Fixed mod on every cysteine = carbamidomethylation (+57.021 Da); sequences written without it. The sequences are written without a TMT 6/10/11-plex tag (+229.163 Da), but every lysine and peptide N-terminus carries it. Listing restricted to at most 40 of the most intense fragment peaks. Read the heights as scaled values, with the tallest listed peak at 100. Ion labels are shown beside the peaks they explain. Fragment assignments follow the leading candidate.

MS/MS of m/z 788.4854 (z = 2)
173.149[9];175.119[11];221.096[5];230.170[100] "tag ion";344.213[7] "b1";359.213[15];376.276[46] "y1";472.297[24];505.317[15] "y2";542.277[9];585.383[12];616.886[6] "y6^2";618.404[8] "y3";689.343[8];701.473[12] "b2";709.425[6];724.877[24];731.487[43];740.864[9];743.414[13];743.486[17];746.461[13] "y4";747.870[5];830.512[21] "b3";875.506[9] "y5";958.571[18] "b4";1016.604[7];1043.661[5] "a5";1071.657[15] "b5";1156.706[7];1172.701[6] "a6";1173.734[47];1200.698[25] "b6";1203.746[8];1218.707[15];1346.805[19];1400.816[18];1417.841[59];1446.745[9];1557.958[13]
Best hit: NKEQLEK
Estimated probability: 0.99
Also possible: n/a
Mods: only the fixed ones | Calculated monoisotopic mass: 1574.9600 Da | Bond coverage: 6 of 6 | Measured neutral mass: 1574.956 Da | Order not shown by the fragments: none

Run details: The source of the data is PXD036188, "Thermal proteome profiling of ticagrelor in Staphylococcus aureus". The sample comes from Staphylococcus aureus. Conditions of this sample: tmt mix: ticagrelor doses and temperatures (2D thermal proteome profiling). Proteolysis: trypsin. The mass spectrometer was Q Exactive.